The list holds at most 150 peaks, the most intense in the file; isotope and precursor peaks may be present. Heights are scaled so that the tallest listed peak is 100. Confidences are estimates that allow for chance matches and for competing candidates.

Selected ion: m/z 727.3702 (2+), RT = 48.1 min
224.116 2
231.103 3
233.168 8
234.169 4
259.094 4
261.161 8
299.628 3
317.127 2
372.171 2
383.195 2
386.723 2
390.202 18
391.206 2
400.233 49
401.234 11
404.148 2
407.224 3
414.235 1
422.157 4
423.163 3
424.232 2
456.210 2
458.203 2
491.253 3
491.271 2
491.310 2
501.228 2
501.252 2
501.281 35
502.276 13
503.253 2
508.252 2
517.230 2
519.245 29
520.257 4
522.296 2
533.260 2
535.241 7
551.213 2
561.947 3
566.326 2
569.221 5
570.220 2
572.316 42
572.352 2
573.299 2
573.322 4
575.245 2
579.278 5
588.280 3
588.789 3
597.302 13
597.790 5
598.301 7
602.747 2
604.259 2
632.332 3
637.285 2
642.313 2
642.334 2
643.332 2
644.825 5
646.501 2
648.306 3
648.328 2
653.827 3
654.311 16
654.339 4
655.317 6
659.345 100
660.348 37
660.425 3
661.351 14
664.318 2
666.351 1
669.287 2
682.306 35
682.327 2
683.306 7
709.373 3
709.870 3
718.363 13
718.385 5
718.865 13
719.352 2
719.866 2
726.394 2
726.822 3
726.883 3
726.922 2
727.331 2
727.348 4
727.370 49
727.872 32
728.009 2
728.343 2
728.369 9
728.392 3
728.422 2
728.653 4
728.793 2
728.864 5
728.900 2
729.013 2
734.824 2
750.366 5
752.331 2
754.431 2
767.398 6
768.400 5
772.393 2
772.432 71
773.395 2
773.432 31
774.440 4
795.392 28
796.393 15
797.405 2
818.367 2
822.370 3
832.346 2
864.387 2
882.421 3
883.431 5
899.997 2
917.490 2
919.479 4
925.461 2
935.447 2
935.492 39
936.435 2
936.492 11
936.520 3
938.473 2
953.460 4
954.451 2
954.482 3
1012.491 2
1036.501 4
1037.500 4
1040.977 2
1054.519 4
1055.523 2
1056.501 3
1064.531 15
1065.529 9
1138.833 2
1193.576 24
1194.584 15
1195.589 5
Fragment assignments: 400.233 = y3, 501.281 = y4, 572.316 = y5, 659.345 = y6, 772.432 = y7, 386.723 = y7^2, 935.492 = y8, 1064.531 = y9, 1193.576 = y10, 597.302 = y10^2, 653.827 = y11^2, 261.161 = b2, 390.202 = b3, 519.245 = b4, 682.306 = b5, 795.392 = b6, 882.421 = b7, 953.460 = b8, 1054.519 = b9, 642.313 = y6-NH3, 754.431 = y7-H2O, 917.490 = y8-H2O, 588.280 = y10-H2O^2, 644.825 = y11-H2O^2, 501.228 = b4-H2O, 935.447 = b8-H2O, 1036.501 = b9-H2O, 233.168 = a2, 491.253 = a4, 654.311 = a5, 767.398 = a6, 925.461 = a8, 718.363 = prec-H2O^2, 727.370 = prec^2, 259.094 = int. EE, 404.148 = int. EEY-H2O, 422.157 = int. EEY, 535.241 = int. LEEY, 391.206 = b3 iso1, 401.234 = y3 iso1, 423.163 = int. EEY iso1, 573.322 = y5 iso1, 655.317 = a5 iso1, 660.348 = y6 iso1, 661.351 = y6 iso2, 683.306 = b5 iso1, 718.865 = prec-H2O^2 iso1, 727.872 = prec^2 iso1, 728.369 = prec^2 iso2, 768.400 = a6 iso1, 773.432 = y7 iso1, 774.440 = y7 iso2, 796.393 = b6 iso1, 936.492 = y8 iso1, 1037.500 = b9-H2O iso1, 1055.523 = b9 iso1, 1065.529 = y9 iso1, 1194.584 = y10 iso1, 1195.589 = y10 iso2
Candidate: FLEEYLSATPQR
Assignment confidence: 0.99
Modified residues: none
Elemental formula: C66H100N16O21
Share of listed intensity explained: 79%
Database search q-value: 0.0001

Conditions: This one is from Bos taurus. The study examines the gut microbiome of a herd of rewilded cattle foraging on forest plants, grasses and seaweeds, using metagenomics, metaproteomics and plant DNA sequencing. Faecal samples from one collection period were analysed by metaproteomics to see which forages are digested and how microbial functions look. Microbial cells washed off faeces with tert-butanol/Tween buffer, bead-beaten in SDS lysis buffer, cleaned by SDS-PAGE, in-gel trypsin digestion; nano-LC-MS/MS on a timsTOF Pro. Conditions of this sample: material: feces; setting: rewilded free-ranging herd, forest and coastal foraging; extract: microbial cell protein, in-gel tryptic digest. Proteins were cut into peptides with trypsin. For these measurements the instrument was timsTOF Pro.